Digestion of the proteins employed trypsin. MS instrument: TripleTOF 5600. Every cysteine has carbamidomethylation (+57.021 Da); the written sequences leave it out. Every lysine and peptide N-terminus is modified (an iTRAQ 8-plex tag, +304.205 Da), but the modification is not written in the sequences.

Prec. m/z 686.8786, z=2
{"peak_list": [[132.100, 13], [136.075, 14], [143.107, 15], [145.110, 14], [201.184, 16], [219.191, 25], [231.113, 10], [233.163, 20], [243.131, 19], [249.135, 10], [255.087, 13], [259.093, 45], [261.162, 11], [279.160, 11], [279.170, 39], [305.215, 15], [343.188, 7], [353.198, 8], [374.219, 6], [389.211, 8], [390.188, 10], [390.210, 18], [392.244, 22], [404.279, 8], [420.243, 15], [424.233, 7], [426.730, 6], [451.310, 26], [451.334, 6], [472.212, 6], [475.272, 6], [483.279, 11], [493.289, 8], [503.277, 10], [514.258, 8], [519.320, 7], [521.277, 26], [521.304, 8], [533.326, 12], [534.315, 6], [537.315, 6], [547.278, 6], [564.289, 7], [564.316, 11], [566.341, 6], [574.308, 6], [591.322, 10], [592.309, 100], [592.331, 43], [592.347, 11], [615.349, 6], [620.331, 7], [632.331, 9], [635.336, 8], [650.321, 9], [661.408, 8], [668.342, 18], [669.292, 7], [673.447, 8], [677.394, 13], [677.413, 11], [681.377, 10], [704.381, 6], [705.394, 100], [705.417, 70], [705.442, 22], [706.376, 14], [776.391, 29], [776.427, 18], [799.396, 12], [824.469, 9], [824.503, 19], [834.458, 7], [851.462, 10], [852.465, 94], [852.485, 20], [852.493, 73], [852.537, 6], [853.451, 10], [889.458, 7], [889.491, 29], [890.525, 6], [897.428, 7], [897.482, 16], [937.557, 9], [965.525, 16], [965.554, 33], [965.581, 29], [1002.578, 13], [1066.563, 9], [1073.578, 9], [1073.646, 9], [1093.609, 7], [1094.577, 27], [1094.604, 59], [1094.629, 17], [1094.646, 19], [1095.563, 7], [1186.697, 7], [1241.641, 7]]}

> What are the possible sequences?
SEALFLEFI (near certain, 99%)

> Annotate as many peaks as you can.
132.100 is y_1, 261.162 is y_2-H2O, 279.170 is y_2, 305.215 is whole tag, 390.210 is y_3-H2O, 392.244 is b_1, 493.289 is a_2, 503.277 is b_2-H2O, 521.277 is b_2, 521.304 is y_4, 574.308 is b_3-H2O, 592.331 is b_3, 677.413 is a_4, 705.417 is b_4, 834.458 is b_5-H2O, 852.485 is b_5, 965.554 is b_6, 1094.604 is b_7

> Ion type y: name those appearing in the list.
y1, y2 and y4.

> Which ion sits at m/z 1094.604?
Identity of m/z 1094.604: b_7 - the first 7 residues (SEALFLE), charge 1+.

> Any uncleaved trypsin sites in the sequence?
No, none.